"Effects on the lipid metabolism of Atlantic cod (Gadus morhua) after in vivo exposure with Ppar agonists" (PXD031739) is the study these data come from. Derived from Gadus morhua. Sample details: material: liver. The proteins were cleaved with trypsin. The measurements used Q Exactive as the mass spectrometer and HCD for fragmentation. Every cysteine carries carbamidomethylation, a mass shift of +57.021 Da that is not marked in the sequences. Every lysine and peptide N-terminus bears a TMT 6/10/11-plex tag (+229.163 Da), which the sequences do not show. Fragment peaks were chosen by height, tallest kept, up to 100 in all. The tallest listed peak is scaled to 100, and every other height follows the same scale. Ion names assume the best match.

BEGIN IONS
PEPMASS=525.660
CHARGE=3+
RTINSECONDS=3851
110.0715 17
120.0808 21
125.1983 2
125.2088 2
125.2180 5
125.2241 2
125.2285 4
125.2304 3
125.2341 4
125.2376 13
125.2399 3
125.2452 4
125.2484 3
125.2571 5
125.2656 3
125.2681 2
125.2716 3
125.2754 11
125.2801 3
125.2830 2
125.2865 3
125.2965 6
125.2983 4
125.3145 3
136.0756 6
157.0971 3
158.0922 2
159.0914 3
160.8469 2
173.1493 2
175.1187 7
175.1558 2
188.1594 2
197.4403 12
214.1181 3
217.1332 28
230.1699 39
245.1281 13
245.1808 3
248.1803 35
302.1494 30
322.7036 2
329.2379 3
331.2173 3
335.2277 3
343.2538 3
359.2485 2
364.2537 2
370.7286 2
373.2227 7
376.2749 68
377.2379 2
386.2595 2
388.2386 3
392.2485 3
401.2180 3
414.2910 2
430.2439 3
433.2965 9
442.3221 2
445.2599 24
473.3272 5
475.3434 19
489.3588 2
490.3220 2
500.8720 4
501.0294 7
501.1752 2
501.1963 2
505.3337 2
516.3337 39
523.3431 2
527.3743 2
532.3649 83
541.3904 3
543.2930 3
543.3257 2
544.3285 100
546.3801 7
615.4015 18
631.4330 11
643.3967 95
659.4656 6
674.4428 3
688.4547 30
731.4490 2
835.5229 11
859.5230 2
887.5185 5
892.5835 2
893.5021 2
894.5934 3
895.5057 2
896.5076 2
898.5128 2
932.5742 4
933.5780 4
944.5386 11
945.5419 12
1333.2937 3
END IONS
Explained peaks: 120.0808 is immonium F | 157.0971 is internal GV | 214.1181 is internal GGV | 217.1332 is internal PF-CO | 230.1699 is tag ion | 245.1281 is internal PF | 302.1494 is internal PFG | 331.2173 is b1 | 359.2485 is y1-NH3 | 376.2749 is y1 | 388.2386 is b2 | 401.2180 is internal VPFG | 445.2599 is b3 | 475.3434 is y2 | 516.3337 is a4 | 532.3649 is y3 | 544.3285 is b4 | 615.4015 is a5 | 631.4330 is y4 | 643.3967 is b5 | 688.4547 is y5 | 835.5229 is y6 | 859.5230 is a7 | 887.5185 is b7 | 932.5742 is y7 | 933.5780 is y7 isotope | 944.5386 is b8 | 945.5419 is b8 isotope
Shortlist:
1. TGGVVPFGVGVK 0.99
Formula: C68[13C]8H125N15[15N]2O18
Calculated monoisotopic mass: 1573.9598 Da
Bond coverage: 11 of 11
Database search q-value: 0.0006
Protein: Collagen type VI alpha 3 chain (COL6A3, A0A8C5FDT2)
Location: 982-993
Species: Gadus morhua
Observed mass: 1573.958 Da
Order not shown by the fragments: none